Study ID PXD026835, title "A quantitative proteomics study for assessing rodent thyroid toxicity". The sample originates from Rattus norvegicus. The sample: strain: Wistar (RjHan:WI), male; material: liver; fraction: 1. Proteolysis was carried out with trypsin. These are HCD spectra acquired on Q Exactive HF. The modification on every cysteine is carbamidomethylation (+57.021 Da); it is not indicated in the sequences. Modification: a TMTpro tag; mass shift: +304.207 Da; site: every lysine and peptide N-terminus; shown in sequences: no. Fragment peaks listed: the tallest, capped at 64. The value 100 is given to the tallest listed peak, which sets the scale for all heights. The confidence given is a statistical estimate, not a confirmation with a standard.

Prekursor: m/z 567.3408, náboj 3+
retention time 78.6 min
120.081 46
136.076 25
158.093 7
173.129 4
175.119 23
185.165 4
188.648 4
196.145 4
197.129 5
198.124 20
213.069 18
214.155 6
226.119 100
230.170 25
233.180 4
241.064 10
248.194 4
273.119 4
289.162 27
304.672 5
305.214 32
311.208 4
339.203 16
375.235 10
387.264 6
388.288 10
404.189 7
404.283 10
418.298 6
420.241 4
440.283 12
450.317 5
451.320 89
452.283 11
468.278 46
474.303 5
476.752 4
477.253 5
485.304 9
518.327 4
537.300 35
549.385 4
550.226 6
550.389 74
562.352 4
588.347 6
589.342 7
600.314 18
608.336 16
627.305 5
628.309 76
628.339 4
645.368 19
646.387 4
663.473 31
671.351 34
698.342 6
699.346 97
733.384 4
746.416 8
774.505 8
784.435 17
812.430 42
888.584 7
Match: YCALPQIVK
Chance of being right: 99%
Other contenders: none in contention
Chemical formula: C66[13C]14H132N14[15N]4O19S
Calculated mass: 1698.9988 Da
Precursor error: +1.0 ppm
Intensity explained: 64%
Bond coverage: 7 of 8
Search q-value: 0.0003
Protein's organism: Rattus norvegicus
Observed mass: 1699.001 Da
Peak annotations: 451.320 [y1]; 550.389 [y2]; 663.473 [y3]; 888.584 [y5]; 468.278 [b1]; 628.309 [b2]; 699.346 [b3]; 812.430 [b4]; 774.505 [y4-NH3]; 440.283 [a1]; 600.314 [a2]; 671.351 [a3]; 784.435 [a4]; 198.124 [internal PQ-CO]; 226.119 [internal PQ]; 339.203 [internal LPQ]; 136.076 [imm. Y]; 305.214 [whole tag]